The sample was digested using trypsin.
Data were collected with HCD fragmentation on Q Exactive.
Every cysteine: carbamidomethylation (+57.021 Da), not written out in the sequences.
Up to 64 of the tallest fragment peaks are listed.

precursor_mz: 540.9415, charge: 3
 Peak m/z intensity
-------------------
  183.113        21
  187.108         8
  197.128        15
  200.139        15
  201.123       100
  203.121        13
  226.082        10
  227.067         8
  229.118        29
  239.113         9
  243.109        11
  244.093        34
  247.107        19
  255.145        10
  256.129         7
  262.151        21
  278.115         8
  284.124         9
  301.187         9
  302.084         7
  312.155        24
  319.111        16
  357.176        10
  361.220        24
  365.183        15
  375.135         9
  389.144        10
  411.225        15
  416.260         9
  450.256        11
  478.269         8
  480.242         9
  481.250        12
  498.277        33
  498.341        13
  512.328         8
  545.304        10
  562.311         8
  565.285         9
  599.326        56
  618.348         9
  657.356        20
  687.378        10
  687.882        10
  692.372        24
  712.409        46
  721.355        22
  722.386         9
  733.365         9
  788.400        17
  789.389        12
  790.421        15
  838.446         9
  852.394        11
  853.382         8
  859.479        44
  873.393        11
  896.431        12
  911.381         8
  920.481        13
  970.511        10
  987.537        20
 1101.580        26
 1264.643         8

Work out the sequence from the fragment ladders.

The precursor, m/z 540.9415 with charge state 3+, has neutral mass 1619.803 Da.

The y-ion series, read from the C-terminus, with a start of 19.018 (water plus a proton):
y2 262.151: +243.133 = a gap, perhaps D + K, or R + S
y3 361.220: +99.069 = V
y4 498.277: +137.057 = H
y5 599.326: +101.049 = T
y6 712.409: +113.083 = L/I
y7 859.479: +147.070 = F
y8 987.537: +128.058 = Q
y9 1101.580: +114.043 = N
y10 1264.643: +163.063 = Y
MH+ exceeds the last y ion by 356.17, corresponding to unidentified residues

b series (read from the N-terminus; start 1.007, a proton):
b2 229.118: +228.111 = a gap, perhaps D + L/I, or E + V, or M + P
b3 357.176: +128.058 = Q

Partial sequence: <228.111>QYNQFLTHV<243.133>. Leu and Ile weigh the same, so both are written L.

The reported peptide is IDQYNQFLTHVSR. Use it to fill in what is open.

ID accounts for the 228.111 gap (calc. 228.111).
SR accounts for the 243.133 gap (calc. 243.133).
Total: 1619.806 Da calculated, 1619.803 Da from the precursor.

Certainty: 99%
Peak assignments: 262.151 y2, 361.220 y3, 498.277 y4, 599.326 y5, 712.409 y6, 859.479 y7, 987.537 y8, 1101.580 y9, 1264.643 y10, 229.118 b2, 357.176 b3, 481.250 y4-NH3, 970.511 y8-NH3, 201.123 a2, 187.108 int VS, 239.113 int TH, 243.109 int NQ, 244.093 int DQ, 278.115 int YN
Probably mixed in: DLMDQIM[Oxidation]AK [z=2] - 365.183 y3, 478.269 y4, 721.355 y6, 852.394 y7